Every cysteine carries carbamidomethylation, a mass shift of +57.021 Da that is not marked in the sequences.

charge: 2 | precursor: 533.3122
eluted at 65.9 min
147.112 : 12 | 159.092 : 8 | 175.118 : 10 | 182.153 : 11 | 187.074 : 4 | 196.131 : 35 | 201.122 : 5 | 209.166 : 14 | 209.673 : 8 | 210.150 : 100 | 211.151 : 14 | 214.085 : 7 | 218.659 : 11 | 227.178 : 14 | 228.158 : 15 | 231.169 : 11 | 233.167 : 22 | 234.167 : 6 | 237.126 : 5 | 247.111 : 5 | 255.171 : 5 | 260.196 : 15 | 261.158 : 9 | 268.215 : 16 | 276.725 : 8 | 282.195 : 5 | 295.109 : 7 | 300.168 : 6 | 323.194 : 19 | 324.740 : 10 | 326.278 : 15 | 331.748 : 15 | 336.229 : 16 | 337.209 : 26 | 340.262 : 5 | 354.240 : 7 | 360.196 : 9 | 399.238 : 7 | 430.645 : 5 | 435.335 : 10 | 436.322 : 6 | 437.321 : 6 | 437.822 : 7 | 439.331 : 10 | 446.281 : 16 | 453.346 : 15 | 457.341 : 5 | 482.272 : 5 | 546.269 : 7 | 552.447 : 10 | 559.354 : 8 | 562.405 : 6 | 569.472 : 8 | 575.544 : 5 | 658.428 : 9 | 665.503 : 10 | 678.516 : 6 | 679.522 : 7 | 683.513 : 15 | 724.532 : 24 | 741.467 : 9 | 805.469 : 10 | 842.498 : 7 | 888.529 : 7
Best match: LFM(ox)VLWLK
Chance of being right: 90%
Other possibilities: none
Molecular formula: C54H84N10O10S
Monoisotopic mass: 1064.6093 Da
Bonds covered: 6 of 7
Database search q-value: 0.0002
Protein match: Chloride intracellular channel protein 1 (CLIC1, O00299)
Location: 30-37
Order not shown by the fragments: L1-F2
Fragment annotation: 147.11 is y1, 159.09 is imm. W, 233.17 is a2, 260.20 is y2, 261.16 is b2, 446.28 is y3, 559.35 is y4, 658.43 is y5, 741.47 is y6-CH4SO, 805.47 is y6, 888.53 is y7-CH4SO

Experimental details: The sample material stems from Homo sapiens. The sample: material: seminal plasma; clinical group: healthy normozoospermic fertile. Protein cleavage by trypsin. Measured on Q Exactive HF.